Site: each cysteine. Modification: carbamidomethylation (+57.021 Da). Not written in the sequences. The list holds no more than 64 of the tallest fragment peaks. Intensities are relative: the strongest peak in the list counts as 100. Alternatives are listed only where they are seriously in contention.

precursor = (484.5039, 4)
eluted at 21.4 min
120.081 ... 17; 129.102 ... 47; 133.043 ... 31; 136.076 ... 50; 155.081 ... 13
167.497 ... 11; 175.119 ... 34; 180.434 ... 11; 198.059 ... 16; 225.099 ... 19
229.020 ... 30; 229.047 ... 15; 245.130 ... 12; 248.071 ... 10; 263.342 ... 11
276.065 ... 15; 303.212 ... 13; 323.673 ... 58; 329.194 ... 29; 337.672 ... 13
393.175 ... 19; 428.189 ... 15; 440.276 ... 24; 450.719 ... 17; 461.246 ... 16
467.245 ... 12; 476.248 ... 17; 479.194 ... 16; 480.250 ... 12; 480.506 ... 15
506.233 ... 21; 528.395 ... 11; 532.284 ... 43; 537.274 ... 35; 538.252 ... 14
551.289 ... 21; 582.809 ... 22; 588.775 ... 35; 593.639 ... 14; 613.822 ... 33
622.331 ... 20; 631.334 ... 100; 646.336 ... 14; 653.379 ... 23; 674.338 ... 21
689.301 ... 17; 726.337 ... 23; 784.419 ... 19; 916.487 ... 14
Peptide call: RPPEGHPTPRPASPEPGR (prob. 90%)
Mods: none; Share of listed intensity explained: 35%; Bonds covered: 8 of 17; Protein's organism: Homo sapiens; Neutral mass: 1933.986 Da; Residues the ladder does not order: P2-E4, P9-E15, P16-G17
Ions assigned:
175.119 → y1
329.194 → y3
532.284 → y10(2+)
582.809 → y11(2+)
631.334 → y12(2+)
593.639 → y17(3+)
480.250 → b4
537.274 → b5
674.338 → b6
337.672 → b6(2+)
538.252 → y5-NH3
622.331 → y12-H2O(2+)
476.248 → b9-H2O(2+)
646.336 → a6

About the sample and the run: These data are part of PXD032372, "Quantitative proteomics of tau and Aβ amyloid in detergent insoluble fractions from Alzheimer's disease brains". The origin of the sample is Homo sapiens. Sample details: material: frontal cortex; clinical group: Alzheimer's disease. Digestion enzyme: trypsin. Instrument used: Orbitrap Eclipse. Fragmentation used: HCD.